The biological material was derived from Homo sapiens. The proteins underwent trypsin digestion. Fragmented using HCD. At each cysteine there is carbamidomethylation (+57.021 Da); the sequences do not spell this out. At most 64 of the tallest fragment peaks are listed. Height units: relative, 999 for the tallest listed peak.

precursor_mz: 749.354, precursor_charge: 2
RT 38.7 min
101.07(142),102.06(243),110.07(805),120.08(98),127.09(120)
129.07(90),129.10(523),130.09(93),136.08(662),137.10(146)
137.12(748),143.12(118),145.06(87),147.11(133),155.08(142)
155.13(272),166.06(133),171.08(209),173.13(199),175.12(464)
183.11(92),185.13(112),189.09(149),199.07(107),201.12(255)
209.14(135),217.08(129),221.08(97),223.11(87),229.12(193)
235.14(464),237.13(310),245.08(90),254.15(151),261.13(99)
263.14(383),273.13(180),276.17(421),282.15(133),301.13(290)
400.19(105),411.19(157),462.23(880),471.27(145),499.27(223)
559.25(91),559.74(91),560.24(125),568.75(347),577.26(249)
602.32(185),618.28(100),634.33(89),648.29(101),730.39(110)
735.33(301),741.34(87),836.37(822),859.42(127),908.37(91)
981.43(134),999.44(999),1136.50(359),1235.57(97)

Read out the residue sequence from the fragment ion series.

A precursor at m/z 749.354 with charge 2+ means a neutral mass of 1496.693 Da.

Beginning at water plus a proton (19.018), read the y ions from the C-terminus:
y1 175.12: +156.10 = R
y2 276.17: +101.05 = T
y? 462.23: +186.06 = possibly W, or A + D, or E + G
y? 577.26: +115.03 = perhaps D
y? 648.29: +71.03 = A
y? 735.33: +87.04 = S
y? 836.37: +101.04 = T
y? 999.44: +163.07 = Y
y? 1136.50: +137.06 = H
y? 1235.57: +99.07 = V
Delta (MH+ - last y): 262.13 = possibly V + Y

For the b series, read from the N-terminus and start from a proton (1.007):
b2 263.14: +262.13 = possibly V + Y
b4 499.27: +236.13 = possibly H + V

From these steps alone: (262.13 Da)VHYTSA(115.03 Da)(186.06 Da)TR.

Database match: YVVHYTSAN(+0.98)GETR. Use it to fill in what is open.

262.13 Da is YV, whose residues add up to 262.132.
115.03 Da is N(+0.98), whose residues add up to 115.027.
186.06 Da is GE, whose residues add up to 186.064.
The whole peptide comes to 1496.690 Da, against 1496.693 measured.

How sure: 0.99
Peak annotations:
- E immonium, 102.06
- H immonium, 110.07
- Y immonium, 136.08
- int. TS-H2O, 171.08
- y(1), 175.12
- int. TS, 189.09
- int. VH-CO, 209.14
- a(2), 235.14
- int. VH, 237.13
- b(2), 263.14
- int. HY-CO, 273.13
- y(2), 276.17
- int. HY, 301.13
- int. VHY, 400.19
- y(4), 462.23
- a(4), 471.27
- b(4), 499.27
- y(5)-H2O, 559.25
- y(10)-H2O++, 559.74
- y(10)++, 568.75
- y(5), 577.26
- y(11)++, 618.28
- y(6), 648.29
- y(7), 735.33
- y(8), 836.37
- y(9)-H2O, 981.43
- y(9), 999.44
- y(10), 1136.50
- y(11), 1235.57